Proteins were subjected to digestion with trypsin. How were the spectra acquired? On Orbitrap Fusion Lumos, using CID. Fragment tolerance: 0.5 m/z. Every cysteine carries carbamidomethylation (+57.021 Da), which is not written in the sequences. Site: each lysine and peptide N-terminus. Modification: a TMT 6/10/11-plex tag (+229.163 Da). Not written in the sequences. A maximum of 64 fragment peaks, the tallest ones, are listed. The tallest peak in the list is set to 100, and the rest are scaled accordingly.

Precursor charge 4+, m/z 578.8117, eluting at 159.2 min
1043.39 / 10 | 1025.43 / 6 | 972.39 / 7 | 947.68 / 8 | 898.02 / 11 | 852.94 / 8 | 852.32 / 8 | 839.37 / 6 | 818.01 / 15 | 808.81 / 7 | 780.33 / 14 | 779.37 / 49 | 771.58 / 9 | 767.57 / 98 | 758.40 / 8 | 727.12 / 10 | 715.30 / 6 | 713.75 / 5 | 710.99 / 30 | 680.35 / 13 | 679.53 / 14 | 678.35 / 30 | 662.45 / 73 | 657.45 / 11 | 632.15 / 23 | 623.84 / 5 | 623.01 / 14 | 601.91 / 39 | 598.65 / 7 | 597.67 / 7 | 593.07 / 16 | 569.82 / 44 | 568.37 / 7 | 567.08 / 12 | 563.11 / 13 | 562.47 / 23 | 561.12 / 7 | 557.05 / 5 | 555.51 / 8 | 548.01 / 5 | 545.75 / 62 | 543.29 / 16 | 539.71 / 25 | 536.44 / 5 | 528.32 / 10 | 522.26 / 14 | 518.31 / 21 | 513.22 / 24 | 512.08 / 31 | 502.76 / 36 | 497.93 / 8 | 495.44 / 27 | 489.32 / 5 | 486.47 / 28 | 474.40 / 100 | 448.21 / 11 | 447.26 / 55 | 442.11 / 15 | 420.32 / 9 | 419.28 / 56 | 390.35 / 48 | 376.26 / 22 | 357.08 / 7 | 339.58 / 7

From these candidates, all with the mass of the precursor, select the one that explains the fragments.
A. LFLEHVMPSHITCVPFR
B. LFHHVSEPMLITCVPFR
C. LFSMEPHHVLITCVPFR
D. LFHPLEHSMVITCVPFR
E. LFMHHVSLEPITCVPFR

Answer: E
Ion matches (b and y): 18 for A, 20 for B, 19 for C, 19 for D and 25 for E.

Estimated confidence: almost certain
Peak assignments:
390.35  y_6^2
419.28  y_3
420.32  y_3 isotope
442.11  b_9^3
474.40  b_10^3
486.47  y_8-H2O^2
495.44  y_8^2
497.93  b_6^2
512.08  b_11^3
518.31  y_4
545.75  b_12^3
632.15  b_14^3
657.45  y_16^3
662.45  b_9^2
678.35  y_5
679.53  y_5 isotope
710.99  b_10^2
758.40  b_4
767.57  b_11^2
779.37  y_6
780.33  y_6 isotope
818.01  b_12^2
898.02  b_13^2
947.68  b_14^2